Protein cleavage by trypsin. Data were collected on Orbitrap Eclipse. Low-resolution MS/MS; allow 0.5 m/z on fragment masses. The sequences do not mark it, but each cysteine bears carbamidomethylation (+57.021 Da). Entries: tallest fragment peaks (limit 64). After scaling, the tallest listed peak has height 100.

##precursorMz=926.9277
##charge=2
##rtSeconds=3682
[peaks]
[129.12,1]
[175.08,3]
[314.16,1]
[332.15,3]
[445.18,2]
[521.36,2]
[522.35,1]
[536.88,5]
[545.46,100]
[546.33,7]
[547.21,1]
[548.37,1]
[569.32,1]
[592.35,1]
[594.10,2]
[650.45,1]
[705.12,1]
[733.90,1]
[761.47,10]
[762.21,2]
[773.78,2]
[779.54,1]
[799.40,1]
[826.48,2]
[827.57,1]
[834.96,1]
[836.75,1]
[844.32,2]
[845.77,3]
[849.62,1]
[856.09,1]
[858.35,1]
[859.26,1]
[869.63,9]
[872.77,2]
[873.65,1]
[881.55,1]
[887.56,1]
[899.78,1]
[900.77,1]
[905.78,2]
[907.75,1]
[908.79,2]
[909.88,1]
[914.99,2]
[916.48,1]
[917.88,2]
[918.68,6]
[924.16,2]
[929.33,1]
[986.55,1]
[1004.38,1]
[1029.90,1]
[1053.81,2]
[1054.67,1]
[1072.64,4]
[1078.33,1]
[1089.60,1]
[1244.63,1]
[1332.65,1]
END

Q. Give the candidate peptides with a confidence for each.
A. DTDLFGDPGREEFQAR (confident)

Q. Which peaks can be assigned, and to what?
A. y1 175.08, b3 332.15, y4 521.36, y4 M+1 522.35, y9^2 545.46, y13^2 or y6-18 761.47, y15^2 869.63, precursor-18^2 917.88, y9-17 1072.64

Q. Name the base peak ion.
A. Peak at m/z 545.46, assigned y9^2: the last 9 residues (PGREEFQAR), charge 2+.

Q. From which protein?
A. Adaptin c-terminal domain-containing protein (TGME49_272600, S8F1V8), residues 691 to 706.

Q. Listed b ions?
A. b3.

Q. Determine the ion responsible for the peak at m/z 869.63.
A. The ion observed at m/z 869.63 is y15^2. It represents the last 15 residues (TDLFGDPGREEFQAR), charge 2+.